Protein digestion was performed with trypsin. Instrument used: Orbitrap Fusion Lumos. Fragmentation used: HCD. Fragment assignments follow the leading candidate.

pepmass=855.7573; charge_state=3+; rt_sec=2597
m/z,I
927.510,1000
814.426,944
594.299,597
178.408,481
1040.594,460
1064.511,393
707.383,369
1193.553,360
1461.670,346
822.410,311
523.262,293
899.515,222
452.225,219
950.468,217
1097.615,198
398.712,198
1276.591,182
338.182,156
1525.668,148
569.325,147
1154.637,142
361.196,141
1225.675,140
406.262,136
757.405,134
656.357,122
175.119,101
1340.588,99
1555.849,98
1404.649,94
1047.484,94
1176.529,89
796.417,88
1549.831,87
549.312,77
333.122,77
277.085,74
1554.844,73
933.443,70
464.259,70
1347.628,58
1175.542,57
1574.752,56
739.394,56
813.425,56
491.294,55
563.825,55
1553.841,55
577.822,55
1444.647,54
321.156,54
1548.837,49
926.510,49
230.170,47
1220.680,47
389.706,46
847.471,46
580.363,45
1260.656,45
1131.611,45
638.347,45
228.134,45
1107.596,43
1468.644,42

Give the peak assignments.
175.119 (y1), 228.134 (internal LGG), 277.085 (internal M[Oxidation]E), 321.156 (y2-NH3), 333.122 (internal GGAM[Oxidation]), 338.182 (y2), 406.262 (b1), 452.225 (y3), 523.262 (y4), 569.325 (b2), 594.299 (y5), 638.347 (b3-H2O), 656.357 (b3), 707.383 (y6), 739.394 (b4-H2O), 757.405 (b4), 796.417 (b5-H2O), 814.426 (b5), 822.410 (y7), 899.515 (a6), 927.510 (b6), 933.443 (y8-NH3), 950.468 (y8), 1040.594 (b7), 1047.484 (y9-NH3), 1064.511 (y9), 1097.615 (b8), 1154.637 (b9), 1175.542 (y10-H2O), 1176.529 (y10-NH3), 1193.553 (y10), 1225.675 (b10), 1276.591 (y11-CH4SO), 1340.588 (y11), 1347.628 (y12-CH4SO), 1404.649 (y13-CH4SO), 1461.670 (y14-CH4SO), 1468.644 (y13), 1525.668 (y14), 1574.752 (y15-CH4SO)

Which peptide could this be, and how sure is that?
[TMTpro]-TYSTGLLGGAM[Oxidation]ENQDIAANYR, near certain

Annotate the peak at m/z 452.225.
The identity of the m/z 452.225 peak is y3: the last 3 residues (NYR), charge 1+.

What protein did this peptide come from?
DDB1- and CUL4-associated factor 1 (DCAF1, Q9Y4B6), residues 145 to 165.

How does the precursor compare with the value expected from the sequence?
The computed m/z is 855.7573; the error is therefore 0.0 ppm.

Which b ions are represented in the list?
b1, b2, b3, b4, b5, b6, b7, b8, b9 and b10.